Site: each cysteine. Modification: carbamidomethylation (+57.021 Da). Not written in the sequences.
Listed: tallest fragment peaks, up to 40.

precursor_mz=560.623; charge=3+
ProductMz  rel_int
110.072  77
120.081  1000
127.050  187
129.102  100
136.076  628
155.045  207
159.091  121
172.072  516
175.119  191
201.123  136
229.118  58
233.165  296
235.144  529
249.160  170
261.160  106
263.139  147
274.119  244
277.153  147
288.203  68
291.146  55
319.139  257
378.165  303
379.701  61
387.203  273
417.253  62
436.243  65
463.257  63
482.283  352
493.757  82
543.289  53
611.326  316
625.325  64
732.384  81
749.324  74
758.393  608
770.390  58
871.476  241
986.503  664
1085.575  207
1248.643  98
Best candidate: GNFIYVDIFEGHLR (0.99)
Modified residues: none | Calculated monoisotopic mass: 1678.8467 Da | Intensity explained: 85% | Protein match: Chondroitin sulfate proteoglycan 4 (Cspg4, Q8VHY0) | Position in protein: 249-262 | Species: Mus musculus | Residues the ladder does not order: G1-N2, G11-H12
Fragment matches: y1+ = 175.119, y2+ = 288.203, y4+ = 482.283, y5+ = 611.326, y6+ = 758.393, y6++ = 379.701, y7+ = 871.476, y7++ = 436.243, y8+ = 986.503, y8++ = 493.757, y9+ = 1085.575, y9++ = 543.289, y10+ = 1248.643, b2+ = 172.072, b3+ = 319.139, b2-NH3+ = 155.045, a3+ = 291.146, internal DI-CO = 201.123, internal DI = 229.118, internal FI-CO = 233.165, internal YV-CO = 235.144, internal IY-CO = 249.160, internal FI = 261.160, internal YV = 263.139, internal IY = 277.153, internal YVD = 378.165, immonium H = 110.072, immonium F = 120.081, immonium Y = 136.076

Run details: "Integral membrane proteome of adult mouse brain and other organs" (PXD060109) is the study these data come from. The origin of the sample is Mus musculus. Sample details: genotype: wild type; material: bladder; extract: integral membrane fraction (carbonate-extracted); time: adult. Enzyme used for proteolysis: trypsin.